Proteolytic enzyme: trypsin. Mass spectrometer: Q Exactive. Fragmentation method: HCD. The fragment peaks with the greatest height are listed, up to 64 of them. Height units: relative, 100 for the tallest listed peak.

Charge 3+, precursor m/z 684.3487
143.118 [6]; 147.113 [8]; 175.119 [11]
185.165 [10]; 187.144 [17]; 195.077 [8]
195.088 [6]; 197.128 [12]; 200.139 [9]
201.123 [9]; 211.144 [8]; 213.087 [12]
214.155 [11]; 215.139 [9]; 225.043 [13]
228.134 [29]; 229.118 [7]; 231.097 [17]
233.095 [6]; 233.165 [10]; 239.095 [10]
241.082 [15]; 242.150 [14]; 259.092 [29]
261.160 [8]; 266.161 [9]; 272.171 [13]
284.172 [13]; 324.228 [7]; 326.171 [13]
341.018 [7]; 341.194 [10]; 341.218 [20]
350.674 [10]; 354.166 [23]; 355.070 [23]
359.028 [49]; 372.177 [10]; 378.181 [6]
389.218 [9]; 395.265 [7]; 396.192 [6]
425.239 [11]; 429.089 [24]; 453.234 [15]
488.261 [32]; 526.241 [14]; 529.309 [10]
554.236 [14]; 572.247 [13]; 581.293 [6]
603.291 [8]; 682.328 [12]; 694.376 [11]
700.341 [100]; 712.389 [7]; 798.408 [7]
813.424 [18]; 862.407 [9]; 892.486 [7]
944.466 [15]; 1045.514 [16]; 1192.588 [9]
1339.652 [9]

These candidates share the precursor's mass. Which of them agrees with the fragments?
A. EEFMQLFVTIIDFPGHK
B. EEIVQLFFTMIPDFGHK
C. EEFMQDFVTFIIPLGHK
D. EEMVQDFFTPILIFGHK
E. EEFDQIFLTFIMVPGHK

It is B, EEIVQLFFTMIPDFGHK. b and y ions matched: 7 for A, 15 for B, 4 for C, 5 for D and 4 for E.

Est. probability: 0.99
Ions assigned:
  147.113 y1
  195.088 internal-GH
  200.139 internal-VQ-CO
  211.144 internal-IP
  213.087 internal-PD
  214.155 internal-QL-CO
  228.134 internal-VQ
  231.097 a2
  233.095 internal-TM
  233.165 internal-LF-CO
  241.082 b2-H2O
  242.150 internal-QL
  259.092 b2
  261.160 internal-LF
  266.161 y2-H2O
  284.172 y2
  326.171 internal-IPD
  341.194 y3
  341.218 internal-IVQ
  350.674 y6++
  354.166 b3-H2O
  372.177 b3
  378.181 internal-FFT-H2O
  389.218 internal-QLF
  396.192 internal-FFT
  453.234 b4-H2O
  488.261 y4
  554.236 internal-PDFGH
  581.293 b5-H2O
  603.291 y5
  682.328 y6-H2O
  694.376 b6-H2O
  700.341 y6
  712.389 b6
  813.424 y7
  944.466 y8
  1045.514 y9
  1192.588 y10
  1339.652 y11